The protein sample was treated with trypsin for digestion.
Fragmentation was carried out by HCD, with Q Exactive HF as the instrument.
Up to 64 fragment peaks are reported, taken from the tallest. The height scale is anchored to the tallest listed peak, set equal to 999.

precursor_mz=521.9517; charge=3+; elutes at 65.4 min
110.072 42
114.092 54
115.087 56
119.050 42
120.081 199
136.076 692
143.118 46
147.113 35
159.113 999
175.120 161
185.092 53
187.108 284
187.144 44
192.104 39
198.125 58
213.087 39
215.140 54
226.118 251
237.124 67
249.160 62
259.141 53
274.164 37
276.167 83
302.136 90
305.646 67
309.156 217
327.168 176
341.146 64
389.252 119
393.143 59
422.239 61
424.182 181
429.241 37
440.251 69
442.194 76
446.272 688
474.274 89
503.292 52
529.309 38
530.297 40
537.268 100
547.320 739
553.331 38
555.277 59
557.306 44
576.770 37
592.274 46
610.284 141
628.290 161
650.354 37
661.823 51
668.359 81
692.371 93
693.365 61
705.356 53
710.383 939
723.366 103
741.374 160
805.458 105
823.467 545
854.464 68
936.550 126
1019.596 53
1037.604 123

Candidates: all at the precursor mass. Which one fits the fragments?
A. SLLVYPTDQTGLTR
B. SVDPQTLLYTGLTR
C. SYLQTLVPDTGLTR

Select B (SVDPQTLLYTGLTR). The b and y ion matches total 6 for A, 15 for B and 7 for C.

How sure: 0.99
Identified fragments: {"y1+": 175.120, "y2+": 276.167, "y3+": 389.252, "y4+": 446.272, "y5+": 547.320, "y5++": 274.164, "y6+": 710.383, "y7+": 823.467, "y8+": 936.550, "y9+": 1037.604, "b2+": 187.108, "b3+": 302.136, "b6+": 628.290, "b7+": 741.374, "b8+": 854.464, "y2-NH3+": 259.141, "y4-NH3+": 429.241, "y5-H2O+": 529.309, "y5-NH3+": 530.297, "y6-H2O+": 692.371, "y6-NH3+": 693.365, "y7-H2O+": 805.458, "y9-H2O+": 1019.596, "b6-H2O+": 610.284, "b7-H2O+": 723.366, "a2+": 159.113, "DP-CO internal": 185.092, "TL-CO internal": 187.144, "PQ-CO internal": 198.125, "DP internal": 213.087, "TL internal": 215.140, "PQ internal": 226.118, "PQT-H2O internal": 309.156, "PQT internal": 327.168, "DPQ internal": 341.146, "PQTL internal": 440.251, "DPQT internal": 442.194, "PQTLL internal": 553.331, "Imm-Y": 136.076}